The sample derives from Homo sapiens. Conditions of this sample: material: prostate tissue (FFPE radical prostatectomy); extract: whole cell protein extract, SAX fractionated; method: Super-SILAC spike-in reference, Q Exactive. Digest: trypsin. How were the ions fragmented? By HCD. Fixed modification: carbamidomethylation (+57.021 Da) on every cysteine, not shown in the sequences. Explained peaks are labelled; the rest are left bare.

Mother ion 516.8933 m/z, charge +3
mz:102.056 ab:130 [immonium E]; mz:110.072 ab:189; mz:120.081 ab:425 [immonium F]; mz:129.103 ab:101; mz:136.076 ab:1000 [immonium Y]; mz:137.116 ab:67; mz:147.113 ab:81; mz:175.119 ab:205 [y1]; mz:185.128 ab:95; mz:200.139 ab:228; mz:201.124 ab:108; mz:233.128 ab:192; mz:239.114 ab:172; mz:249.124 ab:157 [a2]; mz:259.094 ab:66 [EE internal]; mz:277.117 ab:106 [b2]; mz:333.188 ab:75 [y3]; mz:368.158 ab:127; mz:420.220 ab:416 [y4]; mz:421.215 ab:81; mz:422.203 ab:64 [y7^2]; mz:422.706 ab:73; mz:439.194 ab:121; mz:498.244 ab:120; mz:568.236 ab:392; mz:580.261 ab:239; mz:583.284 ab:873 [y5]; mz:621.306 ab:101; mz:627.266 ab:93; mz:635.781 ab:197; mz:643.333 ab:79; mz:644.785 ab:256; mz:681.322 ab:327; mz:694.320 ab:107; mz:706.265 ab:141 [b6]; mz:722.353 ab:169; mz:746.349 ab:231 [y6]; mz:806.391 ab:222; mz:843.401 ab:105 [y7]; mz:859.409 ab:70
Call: FEEEGNPYYSSAR, 99%
Modified residues: none
Mass error: +3.4 ppm
From protein: Methylcrotonoyl-CoA carboxylase beta chain, mitochondrial (MCCC2, Q9HCC0)
Protein positions: 513-525
Precursor neutral mass: 1547.658 Da